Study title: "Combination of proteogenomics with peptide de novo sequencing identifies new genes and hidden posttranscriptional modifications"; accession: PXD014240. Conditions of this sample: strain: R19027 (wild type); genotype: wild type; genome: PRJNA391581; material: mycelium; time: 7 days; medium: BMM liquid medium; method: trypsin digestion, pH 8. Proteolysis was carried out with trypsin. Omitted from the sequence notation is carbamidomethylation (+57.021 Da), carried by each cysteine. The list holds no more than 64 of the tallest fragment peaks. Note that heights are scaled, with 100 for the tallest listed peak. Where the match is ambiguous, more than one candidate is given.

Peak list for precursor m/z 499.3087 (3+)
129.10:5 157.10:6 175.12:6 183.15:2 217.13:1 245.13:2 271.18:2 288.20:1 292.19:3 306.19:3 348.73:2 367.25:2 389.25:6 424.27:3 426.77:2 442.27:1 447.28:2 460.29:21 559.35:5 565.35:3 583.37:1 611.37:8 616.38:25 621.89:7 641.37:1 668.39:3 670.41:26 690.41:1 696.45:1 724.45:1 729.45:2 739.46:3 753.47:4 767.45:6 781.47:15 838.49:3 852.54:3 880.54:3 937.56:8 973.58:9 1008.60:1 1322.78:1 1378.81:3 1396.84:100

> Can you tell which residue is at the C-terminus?
That is arginine (R).

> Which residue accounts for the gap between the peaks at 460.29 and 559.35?
Difference 99.06, in line with valine (V) (residue mass 99.07).

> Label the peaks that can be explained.
a2: 129.10
b2: 157.10
y1: 175.12
int. PF-CO: 217.13
int. PF: 245.13
y2-NH3: 271.18
y2: 288.20
y3: 389.25
int. GPIR: 424.27
y4-H2O: 442.27
y12(3+): 447.28
y4: 460.29
y5: 559.35
y10(2+): 565.35
int. PIRPF: 611.37
y6: 616.38
y11(2+): 621.89
y12(2+): 670.41
y13-NH3(2+): 690.41
int. PIRPFI: 724.45
y7: 729.45
a7: 739.46
b7: 767.45
a8: 852.54
b8: 880.54
b9: 937.56
y9: 973.58
y13: 1396.84

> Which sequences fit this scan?
VGPIRPFIGVATLR (confidence 0.99)